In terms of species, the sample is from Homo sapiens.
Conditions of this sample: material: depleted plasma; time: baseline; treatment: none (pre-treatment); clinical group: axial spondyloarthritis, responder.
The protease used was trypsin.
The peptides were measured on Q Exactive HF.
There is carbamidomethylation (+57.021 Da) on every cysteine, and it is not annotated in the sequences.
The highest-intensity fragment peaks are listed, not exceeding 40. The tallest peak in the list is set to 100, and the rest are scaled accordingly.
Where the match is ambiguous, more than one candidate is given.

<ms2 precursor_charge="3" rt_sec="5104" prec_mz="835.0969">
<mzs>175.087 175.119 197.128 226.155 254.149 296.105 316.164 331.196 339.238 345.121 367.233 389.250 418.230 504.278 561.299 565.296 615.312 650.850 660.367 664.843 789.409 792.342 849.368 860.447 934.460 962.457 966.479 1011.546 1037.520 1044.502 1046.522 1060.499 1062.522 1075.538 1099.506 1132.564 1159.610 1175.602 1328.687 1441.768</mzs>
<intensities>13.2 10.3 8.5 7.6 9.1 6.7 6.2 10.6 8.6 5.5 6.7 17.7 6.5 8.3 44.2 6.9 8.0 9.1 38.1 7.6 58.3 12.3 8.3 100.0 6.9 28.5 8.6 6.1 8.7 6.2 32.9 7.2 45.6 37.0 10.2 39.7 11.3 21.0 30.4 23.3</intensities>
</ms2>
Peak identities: y1 at 175.119 | y3 at 389.250 | y4 at 504.278 | y5 at 561.299 | y6 at 660.367 | y7 at 789.409 | y8 at 860.447 | y9 at 1062.522 | y10 at 1175.602 | b8 at 849.368 | b9 at 962.457 | b10 at 1075.538 | b11 at 1132.564 | b12++ at 615.312 | b13 at 1328.687 | b13++ at 664.843 | b14 at 1441.768 | y9-H2O at 1044.502 | a9 at 934.460 | internal PV at 197.128 | internal GPV at 254.149 | internal IW(+15.99) at 316.164 | internal LGPV at 367.233
Sequence: GPEEEHLGILGPVIW(+15.99)AEVGDTIR 0.90
Chemical formula: C112H175N29O36
Calculated mass: 2502.2755 Da
Species: Homo sapiens
Measured neutral mass: 2502.269 Da
Order not fixed by the main ion series: G1-G8, T21-I22